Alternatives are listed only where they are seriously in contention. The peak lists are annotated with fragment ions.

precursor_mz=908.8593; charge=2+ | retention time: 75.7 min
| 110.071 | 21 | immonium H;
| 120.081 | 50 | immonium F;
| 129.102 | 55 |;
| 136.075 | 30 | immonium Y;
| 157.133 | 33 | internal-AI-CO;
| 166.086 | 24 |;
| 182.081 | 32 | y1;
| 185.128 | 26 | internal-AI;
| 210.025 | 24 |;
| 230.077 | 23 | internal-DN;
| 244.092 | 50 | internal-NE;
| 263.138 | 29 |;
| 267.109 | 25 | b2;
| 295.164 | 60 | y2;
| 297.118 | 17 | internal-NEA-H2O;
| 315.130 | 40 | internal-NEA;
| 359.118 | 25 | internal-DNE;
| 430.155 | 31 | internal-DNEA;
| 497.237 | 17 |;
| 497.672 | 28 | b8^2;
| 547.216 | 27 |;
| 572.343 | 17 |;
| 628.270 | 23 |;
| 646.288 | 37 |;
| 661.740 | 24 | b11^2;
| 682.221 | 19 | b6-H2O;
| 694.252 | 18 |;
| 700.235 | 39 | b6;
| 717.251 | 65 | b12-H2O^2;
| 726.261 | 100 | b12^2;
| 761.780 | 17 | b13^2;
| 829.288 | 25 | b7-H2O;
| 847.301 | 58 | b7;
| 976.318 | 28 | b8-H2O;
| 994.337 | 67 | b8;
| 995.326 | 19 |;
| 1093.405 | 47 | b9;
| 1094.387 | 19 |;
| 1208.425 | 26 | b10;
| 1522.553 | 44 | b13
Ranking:
1. EHSDC[+57.0215]AFM[+15.9949]VDNEAIY (firm)
Theoretical neutral mass: 1815.7080 Da | Share of listed intensity explained: 77% | Observed mass: 1815.704 Da

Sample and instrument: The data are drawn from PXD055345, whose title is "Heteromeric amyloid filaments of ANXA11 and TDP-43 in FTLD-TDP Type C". The sample is from Homo sapiens. Conditions of this sample: material: prefrontal cortex, sarkosyl-insoluble filament extract; clinical group: FTLD-TDP type C; extract: sarkosyl-insoluble, chymotrypsin digest; fraction: 1. The enzyme used for digestion was chymotrypsin. Acquired on Q Exactive Plus with HCD.